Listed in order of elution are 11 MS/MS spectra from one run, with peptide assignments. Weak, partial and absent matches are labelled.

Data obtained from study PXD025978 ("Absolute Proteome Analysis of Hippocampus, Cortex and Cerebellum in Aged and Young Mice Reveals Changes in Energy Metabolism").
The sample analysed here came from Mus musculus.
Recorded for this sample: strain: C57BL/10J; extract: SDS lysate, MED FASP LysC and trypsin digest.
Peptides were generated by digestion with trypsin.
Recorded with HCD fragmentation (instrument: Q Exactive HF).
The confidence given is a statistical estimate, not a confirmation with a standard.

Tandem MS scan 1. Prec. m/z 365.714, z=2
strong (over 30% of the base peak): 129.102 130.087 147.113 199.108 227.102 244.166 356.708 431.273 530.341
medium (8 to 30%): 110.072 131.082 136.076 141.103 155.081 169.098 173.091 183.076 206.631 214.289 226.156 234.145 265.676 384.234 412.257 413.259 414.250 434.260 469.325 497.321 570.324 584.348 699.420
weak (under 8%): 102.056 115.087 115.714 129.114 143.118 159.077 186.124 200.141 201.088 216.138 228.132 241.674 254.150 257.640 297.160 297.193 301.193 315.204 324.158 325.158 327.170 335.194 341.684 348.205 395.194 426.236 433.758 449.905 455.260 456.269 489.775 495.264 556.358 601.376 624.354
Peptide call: no reliable match
Neutral mass: 729.413 Da

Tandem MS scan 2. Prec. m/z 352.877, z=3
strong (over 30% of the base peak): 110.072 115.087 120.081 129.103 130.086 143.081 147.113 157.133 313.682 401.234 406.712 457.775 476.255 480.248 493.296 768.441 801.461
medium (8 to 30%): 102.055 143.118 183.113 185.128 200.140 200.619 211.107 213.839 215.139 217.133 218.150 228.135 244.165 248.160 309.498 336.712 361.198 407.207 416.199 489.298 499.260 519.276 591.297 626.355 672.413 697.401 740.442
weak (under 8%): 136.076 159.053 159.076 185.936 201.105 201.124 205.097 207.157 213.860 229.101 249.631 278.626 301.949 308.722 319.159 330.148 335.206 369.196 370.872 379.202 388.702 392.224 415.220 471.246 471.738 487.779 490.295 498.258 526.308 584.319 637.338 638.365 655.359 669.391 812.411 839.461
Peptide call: AALEQRGLAK [95%]
PTMs: none; Molecular formula: C45H81N15O14; Calculated monoisotopic mass: 1055.6087 Da; Share of listed intensity explained: 41%; Species: Mus musculus; Neutral mass: 1055.609 Da
Fragment matches: imm E = 102.055, a2+ = 115.087, y1-H2O+ = 129.103, y1-NH3+ = 130.086, b2+ = 143.081, y1+ = 147.113, y2-H2O+ = 200.140, y2-NH3+ = 201.124, y2+ = 218.150, y6++ = 336.712, y7-H2O++ = 392.224, y7++ = 401.234, y8++ = 457.775, y9++ = 493.296, y6+ = 672.413, y7+ = 801.461

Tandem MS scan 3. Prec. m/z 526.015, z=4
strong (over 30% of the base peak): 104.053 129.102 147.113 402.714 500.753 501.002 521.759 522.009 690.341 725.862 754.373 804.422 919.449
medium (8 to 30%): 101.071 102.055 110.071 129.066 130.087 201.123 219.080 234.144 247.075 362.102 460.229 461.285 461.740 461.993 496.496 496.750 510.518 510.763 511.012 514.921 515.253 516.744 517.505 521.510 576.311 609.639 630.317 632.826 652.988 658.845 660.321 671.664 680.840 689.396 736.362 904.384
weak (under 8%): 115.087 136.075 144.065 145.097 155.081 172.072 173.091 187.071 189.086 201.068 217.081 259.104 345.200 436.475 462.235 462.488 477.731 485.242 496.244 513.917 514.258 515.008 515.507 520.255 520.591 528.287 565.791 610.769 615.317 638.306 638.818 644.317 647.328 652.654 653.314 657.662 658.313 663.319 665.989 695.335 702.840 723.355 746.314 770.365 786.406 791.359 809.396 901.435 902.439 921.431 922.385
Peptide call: no peptide assigned
Neutral mass: 2100.031 Da

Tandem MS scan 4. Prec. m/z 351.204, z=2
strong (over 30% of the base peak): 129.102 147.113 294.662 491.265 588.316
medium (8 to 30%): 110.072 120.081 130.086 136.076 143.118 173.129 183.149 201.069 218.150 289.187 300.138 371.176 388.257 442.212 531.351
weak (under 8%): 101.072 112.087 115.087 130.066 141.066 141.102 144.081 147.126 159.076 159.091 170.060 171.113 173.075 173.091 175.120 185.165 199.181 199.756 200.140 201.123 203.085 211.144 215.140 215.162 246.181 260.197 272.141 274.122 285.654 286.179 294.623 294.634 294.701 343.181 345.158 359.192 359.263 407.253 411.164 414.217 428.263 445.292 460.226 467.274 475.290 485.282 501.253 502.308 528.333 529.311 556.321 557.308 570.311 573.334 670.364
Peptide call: LPCVAAK [95%]
PTMs: none; Molecular formula: C31H56N8O8S; Calculated monoisotopic mass: 700.3942 Da; Share of listed intensity explained: 75%; Neutral mass: 700.393 Da
Fragment matches: y1-H2O+ = 129.102, y1-NH3+ = 130.086, int. VA-CO = 143.118, y1+ = 147.113, int. VA = 171.113, int. PC-CO = 173.075, a2+ = 183.149, y2-H2O+ = 200.140, int. PC = 201.069, y2-NH3+ = 201.123, int. CV = 203.085, b2+ = 211.144, y2+ = 218.150, int. CVA = 274.122, y3+ = 289.187, y6++ = 294.662, int. PCV = 300.138, int. CVAA = 345.158, int. PCVA = 371.176, y4+ = 388.257, int. PCVAA = 442.212, y5+ = 491.265, y6+ = 588.316

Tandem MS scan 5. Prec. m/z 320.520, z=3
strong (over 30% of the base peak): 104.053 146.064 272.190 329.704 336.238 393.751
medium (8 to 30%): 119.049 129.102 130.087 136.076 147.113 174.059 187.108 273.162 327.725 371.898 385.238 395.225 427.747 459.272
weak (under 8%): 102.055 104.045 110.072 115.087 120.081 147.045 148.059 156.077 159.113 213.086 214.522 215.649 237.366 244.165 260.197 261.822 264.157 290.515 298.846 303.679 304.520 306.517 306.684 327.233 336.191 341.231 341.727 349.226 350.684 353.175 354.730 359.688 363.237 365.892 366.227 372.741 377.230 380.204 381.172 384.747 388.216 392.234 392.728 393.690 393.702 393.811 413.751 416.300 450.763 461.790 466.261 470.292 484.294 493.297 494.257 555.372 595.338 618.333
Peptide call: [Acetyl]-MDVRRLK [80%]; else another sequence or form [20%]
Neutral mass: 958.538 Da
Fragment matches: imm M = 104.053, y1-H2O+ = 129.102, y1-NH3+ = 130.087, a1+ = 146.064, y1+ = 147.113, b1+ = 174.059, y2+ = 260.197, y5-NH3++ = 327.725, y5++ = 336.238, b5++ = 350.684, y6-H2O++ = 384.747, y6-NH3++ = 385.238, y6++ = 393.751, y3+ = 416.300, y4-NH3+ = 555.372

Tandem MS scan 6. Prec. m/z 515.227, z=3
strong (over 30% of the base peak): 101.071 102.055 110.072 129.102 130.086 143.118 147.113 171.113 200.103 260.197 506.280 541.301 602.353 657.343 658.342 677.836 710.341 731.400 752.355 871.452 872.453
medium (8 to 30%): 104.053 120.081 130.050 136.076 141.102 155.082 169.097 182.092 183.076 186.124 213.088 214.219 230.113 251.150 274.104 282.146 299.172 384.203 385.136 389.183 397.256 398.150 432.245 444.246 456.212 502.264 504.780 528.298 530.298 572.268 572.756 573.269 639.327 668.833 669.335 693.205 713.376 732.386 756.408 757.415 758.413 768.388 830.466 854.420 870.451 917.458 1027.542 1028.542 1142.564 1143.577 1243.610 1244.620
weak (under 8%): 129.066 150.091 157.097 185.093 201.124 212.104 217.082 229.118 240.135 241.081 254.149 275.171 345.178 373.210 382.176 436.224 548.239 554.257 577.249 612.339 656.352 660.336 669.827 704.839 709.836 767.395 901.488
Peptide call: unknown
Neutral mass: 1542.659 Da

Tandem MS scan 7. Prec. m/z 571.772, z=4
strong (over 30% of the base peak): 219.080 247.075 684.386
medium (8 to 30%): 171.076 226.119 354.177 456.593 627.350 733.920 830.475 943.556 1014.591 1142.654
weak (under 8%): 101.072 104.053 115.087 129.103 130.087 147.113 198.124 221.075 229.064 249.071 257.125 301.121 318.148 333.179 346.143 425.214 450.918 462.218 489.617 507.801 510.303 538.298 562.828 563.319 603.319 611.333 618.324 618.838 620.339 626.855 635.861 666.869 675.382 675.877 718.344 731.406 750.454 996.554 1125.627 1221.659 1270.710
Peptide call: unknown
Neutral mass: 2283.059 Da

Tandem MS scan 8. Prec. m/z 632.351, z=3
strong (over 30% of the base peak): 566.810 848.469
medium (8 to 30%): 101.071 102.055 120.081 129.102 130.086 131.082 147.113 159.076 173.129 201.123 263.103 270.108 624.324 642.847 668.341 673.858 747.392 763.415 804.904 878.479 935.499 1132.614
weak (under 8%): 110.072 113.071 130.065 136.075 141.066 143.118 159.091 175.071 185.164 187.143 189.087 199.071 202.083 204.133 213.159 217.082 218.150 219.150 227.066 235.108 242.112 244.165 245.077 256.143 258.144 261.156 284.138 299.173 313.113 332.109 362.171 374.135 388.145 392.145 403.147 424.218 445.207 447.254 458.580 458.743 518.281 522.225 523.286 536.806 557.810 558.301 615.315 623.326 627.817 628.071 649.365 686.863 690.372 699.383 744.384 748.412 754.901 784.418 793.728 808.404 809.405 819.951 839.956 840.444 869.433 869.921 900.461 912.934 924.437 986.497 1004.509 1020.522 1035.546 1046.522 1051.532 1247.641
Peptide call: unassigned
Neutral mass: 1894.031 Da

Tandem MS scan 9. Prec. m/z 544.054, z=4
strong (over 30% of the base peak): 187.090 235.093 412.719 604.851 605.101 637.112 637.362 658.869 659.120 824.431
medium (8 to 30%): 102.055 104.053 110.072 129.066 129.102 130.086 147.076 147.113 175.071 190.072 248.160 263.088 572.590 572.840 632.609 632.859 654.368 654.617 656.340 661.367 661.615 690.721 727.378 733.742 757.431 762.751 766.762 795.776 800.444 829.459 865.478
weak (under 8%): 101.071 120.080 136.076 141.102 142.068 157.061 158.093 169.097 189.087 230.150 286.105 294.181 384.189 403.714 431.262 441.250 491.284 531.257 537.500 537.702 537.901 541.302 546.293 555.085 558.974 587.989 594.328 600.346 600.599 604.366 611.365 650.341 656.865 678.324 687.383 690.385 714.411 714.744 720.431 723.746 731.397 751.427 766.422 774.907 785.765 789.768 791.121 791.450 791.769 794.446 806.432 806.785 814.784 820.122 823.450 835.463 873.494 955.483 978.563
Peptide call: NAQVRGGYVLHIGTIYGNLK [55%]; else another sequence or form [45%]
Neutral mass: 2172.187 Da
Fragment matches: imm Q = 101.071, imm H = 110.072, y1-H2O+ = 129.102, y1-NH3+ = 130.086, imm Y = 136.076, y1+ = 147.113, a2+ = 158.093, y4+ = 431.262, y5+ = 594.328, y6-NH3+ = 690.385, y8+ = 865.478, y9+ = 978.563
Another precursor seems to contribute: MMPASQFFK (2+, m/z 543.76): b2+ = 263.088, y2+ = 294.181, y3+ = 441.250, y5+ = 656.340, y6+ = 727.378, y7+ = 824.431

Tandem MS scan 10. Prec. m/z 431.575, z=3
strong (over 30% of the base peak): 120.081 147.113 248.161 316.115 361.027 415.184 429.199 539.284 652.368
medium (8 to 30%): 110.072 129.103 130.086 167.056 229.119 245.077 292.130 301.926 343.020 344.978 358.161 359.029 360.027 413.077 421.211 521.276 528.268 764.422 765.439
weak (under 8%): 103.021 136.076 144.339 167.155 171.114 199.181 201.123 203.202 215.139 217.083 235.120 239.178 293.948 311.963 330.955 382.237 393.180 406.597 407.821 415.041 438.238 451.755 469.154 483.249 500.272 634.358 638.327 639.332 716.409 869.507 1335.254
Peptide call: unknown
Neutral mass: 1291.703 Da

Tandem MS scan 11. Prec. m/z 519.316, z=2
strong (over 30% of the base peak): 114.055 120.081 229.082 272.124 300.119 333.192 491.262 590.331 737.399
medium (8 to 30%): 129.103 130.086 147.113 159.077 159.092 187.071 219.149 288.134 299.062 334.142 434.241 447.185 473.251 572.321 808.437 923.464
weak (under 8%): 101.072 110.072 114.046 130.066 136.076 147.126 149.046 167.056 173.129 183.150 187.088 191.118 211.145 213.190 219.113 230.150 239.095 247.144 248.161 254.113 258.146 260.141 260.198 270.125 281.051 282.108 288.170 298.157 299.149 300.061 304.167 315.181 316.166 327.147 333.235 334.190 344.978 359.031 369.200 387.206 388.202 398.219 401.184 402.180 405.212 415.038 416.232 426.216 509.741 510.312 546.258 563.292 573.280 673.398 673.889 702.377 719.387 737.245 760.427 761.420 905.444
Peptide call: unidentified
Neutral mass: 1036.617 Da